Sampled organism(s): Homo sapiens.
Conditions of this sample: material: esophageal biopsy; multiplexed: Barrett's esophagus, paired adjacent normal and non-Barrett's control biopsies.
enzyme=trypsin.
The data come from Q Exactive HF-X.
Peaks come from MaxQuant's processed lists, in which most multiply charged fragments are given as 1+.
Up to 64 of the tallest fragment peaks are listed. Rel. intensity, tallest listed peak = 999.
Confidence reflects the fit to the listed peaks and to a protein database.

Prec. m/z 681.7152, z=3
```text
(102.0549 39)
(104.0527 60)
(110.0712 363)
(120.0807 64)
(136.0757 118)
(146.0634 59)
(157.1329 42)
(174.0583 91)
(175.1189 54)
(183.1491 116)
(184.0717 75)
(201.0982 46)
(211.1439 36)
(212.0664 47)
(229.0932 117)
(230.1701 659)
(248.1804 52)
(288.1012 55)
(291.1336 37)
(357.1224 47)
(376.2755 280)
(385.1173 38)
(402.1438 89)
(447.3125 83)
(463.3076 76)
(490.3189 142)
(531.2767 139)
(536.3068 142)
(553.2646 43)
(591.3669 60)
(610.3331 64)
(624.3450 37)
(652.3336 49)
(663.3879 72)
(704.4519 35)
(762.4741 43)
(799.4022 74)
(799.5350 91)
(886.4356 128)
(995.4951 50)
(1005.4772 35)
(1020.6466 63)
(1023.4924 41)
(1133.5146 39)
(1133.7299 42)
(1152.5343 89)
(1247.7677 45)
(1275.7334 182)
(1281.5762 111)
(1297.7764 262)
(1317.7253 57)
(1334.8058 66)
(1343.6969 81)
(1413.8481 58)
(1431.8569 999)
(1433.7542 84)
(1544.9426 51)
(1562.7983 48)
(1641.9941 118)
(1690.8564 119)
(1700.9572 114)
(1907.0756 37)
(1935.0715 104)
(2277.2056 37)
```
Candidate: [Acetyl]-MNNPIPSNLK[TMT6plex]SEAK[TMT6plex]
Chance of being right: 0.99
Other contenders: none found
Elemental formula: C83[13C]8H153N21[15N]2O27S
Mass error: +0.1 ppm
Bonds covered: 12 of 13
Source protein: SH3 domain-containing YSC84-like protein 1 (SH3YL1, Q96HL8)
Position in protein: 1-14
Precursor neutral mass: 2042.124 Da
Peaks accounted for: 376.28 -> y1, 447.31 -> y2, 663.39 -> y4, 1020.65 -> y5, 1133.73 -> y6, 1247.77 -> y7, 1334.81 -> y8, 1431.86 -> y9, 1544.94 -> y10, 1641.99 -> y11, 174.06 -> b1, 288.10 -> b2, 402.14 -> b3, 1023.49 -> b9, 1413.85 -> y9-H2O, 385.12 -> b3-NH3, 1005.48 -> b9-H2O, 146.06 -> a1, 995.50 -> a9, 102.05 -> immonium E, 104.05 -> immonium M, 230.17 -> tag ion